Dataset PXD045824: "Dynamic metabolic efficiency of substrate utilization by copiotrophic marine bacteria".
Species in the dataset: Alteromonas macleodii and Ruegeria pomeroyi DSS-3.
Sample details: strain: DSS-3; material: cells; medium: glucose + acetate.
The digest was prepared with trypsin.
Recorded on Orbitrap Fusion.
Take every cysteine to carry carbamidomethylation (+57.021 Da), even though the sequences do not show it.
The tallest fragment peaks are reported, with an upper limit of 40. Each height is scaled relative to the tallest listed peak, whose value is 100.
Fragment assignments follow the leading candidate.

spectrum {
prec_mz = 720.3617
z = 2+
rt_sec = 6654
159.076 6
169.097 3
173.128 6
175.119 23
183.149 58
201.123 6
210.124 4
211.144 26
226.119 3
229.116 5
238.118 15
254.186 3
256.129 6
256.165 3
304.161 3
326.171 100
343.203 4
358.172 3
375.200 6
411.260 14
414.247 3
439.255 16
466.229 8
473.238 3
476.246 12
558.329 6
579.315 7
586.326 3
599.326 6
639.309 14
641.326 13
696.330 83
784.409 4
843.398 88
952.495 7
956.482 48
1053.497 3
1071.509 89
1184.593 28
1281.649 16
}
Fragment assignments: 326.171 int(PLD) | 1071.509 y9 | 843.398 y7 | 696.330 y6 | 183.149 int(PL-CO) | 956.482 y8 | 1184.593 y10 | 211.144 int(PL) | 175.119 y1 | 439.255 int(PLDL) | 1281.649 y11 | 238.118 b3-H2O | 639.309 y5 | 641.326 y11++ | 476.246 y4 | 466.229 b5-H2O | 579.315 b6-H2O | 256.129 b3 | 201.123 int(LD-CO) | 375.200 y3 | 159.076 b2 | 229.116 int(LD) | 1053.497 y9-H2O | 586.326 int(PLDLF) | 358.172 y3-NH3 | 304.161 y2
Match: GTPLDLFGYTAER
Conf.: 99%
Formula: C65H98N16O21; Bonds covered: 11 of 12; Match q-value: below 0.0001; Protein: Pyruvate ferredoxin/flavodoxin oxidoreductase family protein (SPO1873, Q5LS95); Organism: Ruegeria pomeroyi; Observed mass: 1438.709 Da; Order not fixed by the main ion series: G1-T2